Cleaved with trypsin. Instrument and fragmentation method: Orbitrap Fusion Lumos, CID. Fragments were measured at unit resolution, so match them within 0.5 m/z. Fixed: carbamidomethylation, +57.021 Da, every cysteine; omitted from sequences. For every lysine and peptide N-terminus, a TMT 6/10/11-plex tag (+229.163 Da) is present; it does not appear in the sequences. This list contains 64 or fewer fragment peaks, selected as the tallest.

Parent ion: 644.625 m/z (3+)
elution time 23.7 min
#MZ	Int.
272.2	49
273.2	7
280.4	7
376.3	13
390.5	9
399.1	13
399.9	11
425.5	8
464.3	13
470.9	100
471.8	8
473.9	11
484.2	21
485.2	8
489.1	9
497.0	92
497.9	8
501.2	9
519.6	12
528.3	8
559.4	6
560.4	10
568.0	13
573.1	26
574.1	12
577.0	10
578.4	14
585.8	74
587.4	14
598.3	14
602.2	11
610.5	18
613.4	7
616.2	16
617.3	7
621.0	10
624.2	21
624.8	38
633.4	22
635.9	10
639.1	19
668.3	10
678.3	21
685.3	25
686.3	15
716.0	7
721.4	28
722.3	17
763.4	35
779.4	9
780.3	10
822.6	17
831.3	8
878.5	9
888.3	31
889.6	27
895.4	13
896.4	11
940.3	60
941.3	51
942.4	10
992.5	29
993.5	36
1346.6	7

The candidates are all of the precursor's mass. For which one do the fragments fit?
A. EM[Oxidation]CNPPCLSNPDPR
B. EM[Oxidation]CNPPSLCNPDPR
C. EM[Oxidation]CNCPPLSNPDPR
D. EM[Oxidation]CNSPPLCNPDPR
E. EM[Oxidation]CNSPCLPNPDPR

EM[Oxidation]CNCPPLSNPDPR (C).

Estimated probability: 99%
What each peak is:
- 272.2: y2
- 484.2: y4
- 598.3: y5
- 685.3: y6
- 399.9: y7^2
- 895.4: y8
- 992.5: y9
- 497.0: y9^2
- 577.0: y10^2
- 780.3: b4
- 940.3: b5
- 470.9: b5^2
- 624.2: b8^2
- 831.3: b12^2
- 716.0: b10-H2O^2
- 568.0: b7^2 or y10-H2O^2
- 485.2: y4 isotope
- 686.3: y6 isotope